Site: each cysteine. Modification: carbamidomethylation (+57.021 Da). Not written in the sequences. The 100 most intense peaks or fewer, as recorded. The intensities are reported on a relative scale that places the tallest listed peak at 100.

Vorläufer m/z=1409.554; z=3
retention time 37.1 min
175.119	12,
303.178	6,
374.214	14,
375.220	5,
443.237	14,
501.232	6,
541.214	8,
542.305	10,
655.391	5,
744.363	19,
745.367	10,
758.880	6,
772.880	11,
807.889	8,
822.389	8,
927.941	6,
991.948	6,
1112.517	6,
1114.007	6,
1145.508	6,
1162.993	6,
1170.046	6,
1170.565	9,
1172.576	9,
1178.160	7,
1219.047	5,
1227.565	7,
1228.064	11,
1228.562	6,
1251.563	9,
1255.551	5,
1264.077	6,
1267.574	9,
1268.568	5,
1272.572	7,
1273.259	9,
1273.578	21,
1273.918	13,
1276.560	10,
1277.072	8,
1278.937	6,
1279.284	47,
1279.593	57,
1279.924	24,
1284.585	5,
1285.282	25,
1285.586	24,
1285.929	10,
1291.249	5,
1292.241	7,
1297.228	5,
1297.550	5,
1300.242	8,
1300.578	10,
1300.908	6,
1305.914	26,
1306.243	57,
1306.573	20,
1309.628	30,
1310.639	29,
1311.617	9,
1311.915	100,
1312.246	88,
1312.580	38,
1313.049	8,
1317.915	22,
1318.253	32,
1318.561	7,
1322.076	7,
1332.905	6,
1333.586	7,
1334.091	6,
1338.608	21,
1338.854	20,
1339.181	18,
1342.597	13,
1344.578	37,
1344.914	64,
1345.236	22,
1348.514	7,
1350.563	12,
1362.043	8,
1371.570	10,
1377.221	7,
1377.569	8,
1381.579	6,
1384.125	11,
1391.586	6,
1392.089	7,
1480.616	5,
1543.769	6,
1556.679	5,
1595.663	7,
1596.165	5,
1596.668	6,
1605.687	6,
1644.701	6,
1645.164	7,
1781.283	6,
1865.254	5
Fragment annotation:
m/z 175.119: y1
m/z 303.178: y2
m/z 374.214: y3
m/z 375.220: y3 iso1
m/z 443.237: y4-H3PO4
m/z 501.232: b6
m/z 541.214: y4
m/z 542.305: y5-H3PO4
m/z 655.391: y6-H3PO4
m/z 744.363: b8
m/z 745.367: b8 iso1
m/z 807.889: b16 2+
m/z 822.389: y7-H3PO4
m/z 927.941: b20-H3PO4 2+
m/z 991.948: b21-H3PO4 2+
m/z 1170.046: b24-H3PO4 2+
m/z 1172.576: b12
m/z 1219.047: b24 2+
m/z 1227.565: b25-H3PO4 2+
m/z 1228.064: b25-H3PO4 2+ iso1
m/z 1228.562: b25-H3PO4 2+ iso2
m/z 1276.560: b25 2+
m/z 1277.072: b25 2+ iso1
m/z 1284.585: b26-H3PO4 2+
m/z 1309.628: b13
m/z 1310.639: b13 iso1
m/z 1333.586: b26 2+
m/z 1334.091: b26 2+ iso1
m/z 1348.514: y11-H3PO4
m/z 1543.769: b15
m/z 1645.164: b31-H2O 2+
Proposed peptides:
1) TGGIGDSRPPSFHPHAGGGS[Phospho]QENLDNDTET[Phospho]DS[Phospho]LVS[Phospho]AQR, probability 55%
2) TGGIGDSRPPSFHPHAGGGS[Phospho]QENLDNDT[Phospho]ETDS[Phospho]LVS[Phospho]AQR, probability 40%
The site of the modification is ambiguous.
Protein match: Segment polarity protein dishevelled homolog DVL-3 (DVL3, Q92997) | Position in protein: 106-143 | Protein's organism: Homo sapiens | Precursor neutral mass: 4225.640 Da

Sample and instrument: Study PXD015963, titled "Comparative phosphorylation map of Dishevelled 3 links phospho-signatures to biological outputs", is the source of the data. Source species: Homo sapiens. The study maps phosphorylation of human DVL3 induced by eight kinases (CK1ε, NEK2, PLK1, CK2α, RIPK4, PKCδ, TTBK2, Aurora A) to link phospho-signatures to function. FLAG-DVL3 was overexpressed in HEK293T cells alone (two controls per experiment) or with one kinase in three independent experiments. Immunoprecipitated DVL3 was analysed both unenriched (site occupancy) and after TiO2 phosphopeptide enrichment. The protease used was trypsin. Fragmentation by HCD; spectra measured on LTQ Orbitrap Elite.